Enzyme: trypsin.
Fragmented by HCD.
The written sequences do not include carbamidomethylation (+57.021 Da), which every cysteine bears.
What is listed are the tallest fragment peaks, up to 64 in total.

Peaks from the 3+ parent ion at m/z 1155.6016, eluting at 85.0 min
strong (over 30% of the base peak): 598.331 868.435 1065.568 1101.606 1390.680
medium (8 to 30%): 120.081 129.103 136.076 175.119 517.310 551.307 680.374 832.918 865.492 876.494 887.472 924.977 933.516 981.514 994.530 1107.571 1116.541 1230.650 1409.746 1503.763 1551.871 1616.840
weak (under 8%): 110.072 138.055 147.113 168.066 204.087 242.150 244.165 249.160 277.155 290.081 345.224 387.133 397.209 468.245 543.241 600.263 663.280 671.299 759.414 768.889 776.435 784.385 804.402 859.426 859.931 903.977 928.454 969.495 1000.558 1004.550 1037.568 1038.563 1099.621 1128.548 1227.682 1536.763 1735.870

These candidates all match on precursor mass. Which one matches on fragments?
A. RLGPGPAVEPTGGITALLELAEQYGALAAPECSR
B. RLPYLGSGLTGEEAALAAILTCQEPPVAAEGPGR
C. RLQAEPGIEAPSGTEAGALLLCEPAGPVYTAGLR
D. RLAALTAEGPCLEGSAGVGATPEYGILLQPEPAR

C

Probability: 0.99
Interpreted peaks:
m/z 136.076: immonium Y
m/z 175.119: y(1)
m/z 242.150: internal LQ
m/z 290.081: internal CE
m/z 345.224: y(3)
m/z 387.133: internal CEP
m/z 397.209: internal EPGI
m/z 468.245: internal PGIEA
m/z 517.310: y(5)
m/z 543.241: internal PSGTEA
m/z 551.307: y(11)++
m/z 598.331: b(5)
m/z 680.374: y(6)
m/z 768.889: b(15)++
m/z 804.402: b(16)++
m/z 832.918: b(17)++
m/z 859.426: b(18)-H2O++
m/z 859.931: b(18)-H2O++ isotope
m/z 865.492: b(8)
m/z 868.435: b(18)++
m/z 876.494: y(8)
m/z 924.977: b(19)++
m/z 933.516: y(9)
m/z 981.514: b(20)++
m/z 994.530: b(9)
m/z 1004.550: y(10)
m/z 1037.568: a(10)
m/z 1065.568: b(10)
m/z 1101.606: y(11)
m/z 1230.650: y(12)
m/z 1390.680: y(13)
m/z 1503.763: y(14)
m/z 1536.763: b(15)
m/z 1616.840: y(15)
m/z 1735.870: b(18)